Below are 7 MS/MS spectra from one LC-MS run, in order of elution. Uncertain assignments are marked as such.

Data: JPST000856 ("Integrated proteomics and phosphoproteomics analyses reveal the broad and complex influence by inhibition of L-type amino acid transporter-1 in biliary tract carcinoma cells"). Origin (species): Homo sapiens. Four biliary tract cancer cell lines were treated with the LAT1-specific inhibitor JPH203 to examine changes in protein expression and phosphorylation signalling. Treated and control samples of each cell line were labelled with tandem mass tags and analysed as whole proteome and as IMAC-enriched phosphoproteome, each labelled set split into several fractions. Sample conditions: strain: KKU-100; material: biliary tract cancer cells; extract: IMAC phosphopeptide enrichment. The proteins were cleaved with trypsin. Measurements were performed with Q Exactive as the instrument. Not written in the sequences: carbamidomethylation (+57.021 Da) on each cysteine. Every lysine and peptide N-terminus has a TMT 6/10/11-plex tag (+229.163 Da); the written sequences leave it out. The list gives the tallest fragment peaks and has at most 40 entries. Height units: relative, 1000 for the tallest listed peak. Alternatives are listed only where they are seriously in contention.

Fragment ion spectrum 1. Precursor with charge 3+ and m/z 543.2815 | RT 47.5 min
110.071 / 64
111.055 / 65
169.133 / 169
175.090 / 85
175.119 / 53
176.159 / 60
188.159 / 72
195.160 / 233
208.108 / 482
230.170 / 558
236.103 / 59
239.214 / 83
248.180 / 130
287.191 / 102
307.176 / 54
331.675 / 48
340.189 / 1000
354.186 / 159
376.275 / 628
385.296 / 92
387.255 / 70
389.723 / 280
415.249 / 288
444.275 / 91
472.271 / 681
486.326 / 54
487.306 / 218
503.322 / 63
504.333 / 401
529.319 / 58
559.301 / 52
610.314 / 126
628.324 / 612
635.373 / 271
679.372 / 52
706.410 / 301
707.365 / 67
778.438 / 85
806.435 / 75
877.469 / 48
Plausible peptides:
1) GQGSS[+79.9663]PVAMQK, probability 99%
PTMs: phosphorylation on S5; Elemental formula: C60[13C]8H117N16[15N]2O23PS; Precursor error: +1.2 ppm; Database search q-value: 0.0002; From protein: Vinculin (VCL, P18206); Neutral mass: 1626.823 Da; Order not shown by the fragments: S5-V7
Annotated peaks: whole tag at 230.170, b1 at 287.191, y1 at 376.275, a2 at 387.255, b2 at 415.249, a3 at 444.275, b3 at 472.271, y2-H2O at 486.326, y2-NH3 at 487.306, y2 at 504.333, b4 at 559.301, b5-H3PO4 at 628.324, y3 at 635.373, y4 at 706.410

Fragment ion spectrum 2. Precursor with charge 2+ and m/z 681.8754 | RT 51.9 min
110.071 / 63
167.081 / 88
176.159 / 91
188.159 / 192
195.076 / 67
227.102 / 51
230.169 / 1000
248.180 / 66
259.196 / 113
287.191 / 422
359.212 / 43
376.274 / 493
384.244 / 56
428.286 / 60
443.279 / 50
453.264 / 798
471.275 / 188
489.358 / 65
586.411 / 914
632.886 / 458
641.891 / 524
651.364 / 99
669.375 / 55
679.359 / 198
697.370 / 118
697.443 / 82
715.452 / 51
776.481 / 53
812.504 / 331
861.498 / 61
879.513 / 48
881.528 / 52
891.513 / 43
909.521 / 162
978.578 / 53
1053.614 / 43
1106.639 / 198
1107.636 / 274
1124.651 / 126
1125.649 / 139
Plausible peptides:
1) GPS[+79.9663]PEPLK, probability 99%
PTMs: phosphorylation on S3; Elemental formula: C53[13C]8H102N11[15N]2O19P; Precursor error: +0.1 ppm; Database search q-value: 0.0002; From protein: Centromere protein I (CENPI, Q92674); Neutral mass: 1361.736 Da; Order not shown by the fragments: none
Annotated peaks: PE internal at 227.102, whole tag at 230.169, a1 at 259.196, b1 at 287.191, y1 at 376.274, b2 at 384.244, b3-H3PO4 at 453.264, y2 at 489.358, y3 at 586.411, p-H3PO4++ at 632.886, b5-H3PO4 at 679.359, y4-H2O at 697.443, y4 at 715.452, y5 at 812.504, y6-H3PO4 at 881.528, y7-H3PO4 at 978.578

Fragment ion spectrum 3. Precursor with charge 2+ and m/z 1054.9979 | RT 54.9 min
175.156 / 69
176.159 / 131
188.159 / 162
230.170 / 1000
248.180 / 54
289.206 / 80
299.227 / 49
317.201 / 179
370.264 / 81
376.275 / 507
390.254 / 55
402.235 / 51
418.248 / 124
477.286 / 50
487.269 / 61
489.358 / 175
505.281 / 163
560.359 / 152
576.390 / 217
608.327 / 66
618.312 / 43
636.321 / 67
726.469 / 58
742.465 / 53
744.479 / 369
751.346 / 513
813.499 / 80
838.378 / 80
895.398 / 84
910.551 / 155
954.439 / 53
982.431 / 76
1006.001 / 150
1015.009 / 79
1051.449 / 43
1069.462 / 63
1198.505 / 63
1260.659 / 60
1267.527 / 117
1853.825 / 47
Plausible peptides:
1) STSMDSGSSES[+79.9663]PASLK, probability 99%
PTMs: phosphorylation on S11; Elemental formula: C77[13C]8H144N19[15N]2O36PS; Precursor error: +2.9 ppm; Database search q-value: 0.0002; From protein: Intersectin-1 (ITSN1, Q15811); Neutral mass: 2107.981 Da; Order not shown by the fragments: P12-A13
Annotated peaks: whole tag at 230.170, a1 at 289.206, b1 at 317.201, y1 at 376.275, a2 at 390.254, b2 at 418.248, a3 at 477.286, b3-H2O at 487.269, y2 at 489.358, b3 at 505.281, y3 at 576.390, a4 at 608.327, b4-H2O at 618.312, b4 at 636.321, y5-H2O at 726.469, y5 at 744.479, b5 at 751.346, y6-H3PO4 at 813.499, b6 at 838.378, b7 at 895.398, a8 at 954.439, b8 at 982.431, p-H3PO4++ at 1006.001, b9-H2O at 1051.449, b9 at 1069.462, b10 at 1198.505, y11-H3PO4 at 1260.659, b11-H3PO4 at 1267.527

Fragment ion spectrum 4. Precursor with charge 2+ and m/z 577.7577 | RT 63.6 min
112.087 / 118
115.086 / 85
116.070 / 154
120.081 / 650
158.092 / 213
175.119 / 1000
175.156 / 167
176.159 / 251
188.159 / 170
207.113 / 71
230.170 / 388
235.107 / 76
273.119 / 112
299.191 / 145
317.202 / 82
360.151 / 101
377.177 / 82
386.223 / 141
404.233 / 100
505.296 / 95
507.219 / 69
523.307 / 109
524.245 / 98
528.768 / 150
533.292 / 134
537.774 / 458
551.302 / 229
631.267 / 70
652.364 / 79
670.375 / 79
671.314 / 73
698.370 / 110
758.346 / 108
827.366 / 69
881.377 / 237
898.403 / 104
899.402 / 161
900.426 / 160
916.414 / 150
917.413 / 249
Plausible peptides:
1) S[+79.9663]SFFSDR, probability 70%
2) SS[+79.9663]FFSDR, probability 30%
Positional isomers that this scan does not fully resolve.
From protein: ATP-dependent RNA helicase DDX3X (DDX3X, O00571); Neutral mass: 1153.501 Da
Annotated peaks (best match): imm R-NH3 at 112.087, imm F at 120.081, y1-NH3 at 158.092, y1 at 175.119, SF-CO internal at 207.113, whole tag at 230.170, SF internal at 235.107, y2-NH3 at 273.119, y3-NH3 at 360.151, y3 at 377.177, b2-H3PO4 at 386.223, y4-NH3 at 507.219, y4 at 524.245, p-H3PO4++ at 528.768, b3-H3PO4 at 533.292, b3 at 631.267, y5 at 671.314, y6 at 758.346

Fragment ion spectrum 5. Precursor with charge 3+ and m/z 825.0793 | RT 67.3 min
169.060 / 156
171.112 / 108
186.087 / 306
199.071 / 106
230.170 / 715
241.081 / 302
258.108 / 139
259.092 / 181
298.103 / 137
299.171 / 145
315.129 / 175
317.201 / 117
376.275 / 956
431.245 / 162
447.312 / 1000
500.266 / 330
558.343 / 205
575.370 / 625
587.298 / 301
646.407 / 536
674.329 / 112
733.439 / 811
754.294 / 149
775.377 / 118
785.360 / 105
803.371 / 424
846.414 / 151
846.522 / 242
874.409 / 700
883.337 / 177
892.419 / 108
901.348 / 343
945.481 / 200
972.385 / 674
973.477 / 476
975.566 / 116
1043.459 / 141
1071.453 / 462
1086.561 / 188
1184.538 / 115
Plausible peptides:
1) SNS[+79.9663]SSEAVLGQEELSAQAK, probability 85%
2) SNSS[+79.9663]SEAVLGQEELSAQAK, probability 10%
Positional isomers that this scan does not fully resolve.
PTMs: phosphorylation on S3; Elemental formula: C94[13C]8H172N25[15N]2O41P; Precursor error: +0.4 ppm; From protein: Rab11 family-interacting protein 5 (RAB11FIP5, Q9BXF6); Neutral mass: 2472.216 Da; Order not shown by the fragments: S3-E6, G10-E12
Annotated peaks (best match): AV internal at 171.112, GQ internal at 186.087, whole tag at 230.170, EE-H2O internal at 241.081, QE internal at 258.108, EE internal at 259.092, LGQ internal at 299.171, GQE internal at 315.129, b1 at 317.201, y1 at 376.275, b2 at 431.245, y2 at 447.312, b3-H3PO4 at 500.266, y3-NH3 at 558.343, y3 at 575.370, b4-H3PO4 at 587.298, y4 at 646.407, b5-H3PO4 at 674.329, y5 at 733.439, b5-H2O at 754.294, b6-H3PO4 at 803.371, y6 at 846.522, b7-H3PO4 at 874.409, b6-H2O at 883.337, b6 at 901.348, b7 at 972.385, b8-H3PO4 at 973.477, y7 at 975.566, a8 at 1043.459, b8 at 1071.453, b9-H3PO4 at 1086.561, b9 at 1184.538

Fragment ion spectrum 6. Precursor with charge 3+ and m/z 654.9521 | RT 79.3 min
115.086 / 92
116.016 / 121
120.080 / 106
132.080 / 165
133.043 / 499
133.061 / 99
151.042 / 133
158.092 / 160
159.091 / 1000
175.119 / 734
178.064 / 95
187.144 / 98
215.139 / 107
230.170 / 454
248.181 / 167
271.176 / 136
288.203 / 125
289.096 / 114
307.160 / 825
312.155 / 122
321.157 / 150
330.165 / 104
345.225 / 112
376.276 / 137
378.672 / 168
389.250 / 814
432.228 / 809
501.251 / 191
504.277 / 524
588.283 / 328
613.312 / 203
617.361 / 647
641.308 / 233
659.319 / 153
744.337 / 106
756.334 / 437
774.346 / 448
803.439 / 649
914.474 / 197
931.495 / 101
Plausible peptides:
1) SDS[+79.9663]SADCQWLDTLR, probability 65%
2) SDSS[+79.9663]ADCQWLDTLR, probability 35%
Positional isomers that this scan does not fully resolve.
From protein: Mitogen-activated protein kinase kinase kinase 20 (MAP3K20, Q9NYL2); Neutral mass: 1961.834 Da
Annotated peaks (best match): imm C(cam) at 133.043, y1-NH3 at 158.092, imm W at 159.091, y1 at 175.119, TL-CO internal at 187.144, TL internal at 215.139, whole tag at 230.170, y2-NH3 at 271.176, y2 at 288.203, CQ internal at 289.096, LDT-H2O internal at 312.155, LDT internal at 330.165, y3 at 389.250, b2 at 432.228, b3-H3PO4 at 501.251, y4 at 504.277, b4-H3PO4 at 588.283, y5 at 617.361, b5-H3PO4 at 659.319, b6-H3PO4 at 774.346, y6 at 803.439, y7-NH3 at 914.474, y7 at 931.495

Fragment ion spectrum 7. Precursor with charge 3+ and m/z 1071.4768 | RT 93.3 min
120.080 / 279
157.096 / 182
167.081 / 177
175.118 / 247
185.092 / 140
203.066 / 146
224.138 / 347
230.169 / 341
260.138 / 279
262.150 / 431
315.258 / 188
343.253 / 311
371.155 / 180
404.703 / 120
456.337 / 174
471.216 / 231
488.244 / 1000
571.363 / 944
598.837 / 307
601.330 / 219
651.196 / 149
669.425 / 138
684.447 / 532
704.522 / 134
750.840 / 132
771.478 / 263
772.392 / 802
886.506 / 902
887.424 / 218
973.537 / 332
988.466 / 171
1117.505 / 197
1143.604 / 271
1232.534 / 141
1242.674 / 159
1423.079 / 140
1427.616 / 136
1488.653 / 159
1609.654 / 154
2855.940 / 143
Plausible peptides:
1) LLDLSDSTS[+79.9663]VASFPS[+79.9663]ADETDGNLPESR, probability 30%
2) LLDLSDSTS[+79.9663]VAS[+79.9663]FPSADETDGNLPESR, probability 25%
3) LLDLSDST[+79.9663]SVASFPS[+79.9663]ADETDGNLPESR, probability 20%
4) LLDLSDST[+79.9663]SVAS[+79.9663]FPSADETDGNLPESR, probability 15%
Positional isomers that this scan does not fully resolve.
From protein: Rho-associated protein kinase 1 (ROCK1, Q13464); Neutral mass: 3211.409 Da
Annotated peaks (best match): imm F at 120.080, y1 at 175.118, SD internal at 203.066, whole tag at 230.169, y2 at 262.150, a1 at 315.258, b1 at 343.253, b2 at 456.337, y4-NH3 at 471.216, y4 at 488.244, b3 at 571.363, y5 at 601.330, b4 at 684.447, b5 at 771.478, y7 at 772.392, b6 at 886.506, y8 at 887.424, b7 at 973.537, y9 at 988.466, y10 at 1117.505, b9-H3PO4 at 1143.604, y11 at 1232.534, b10-H3PO4 at 1242.674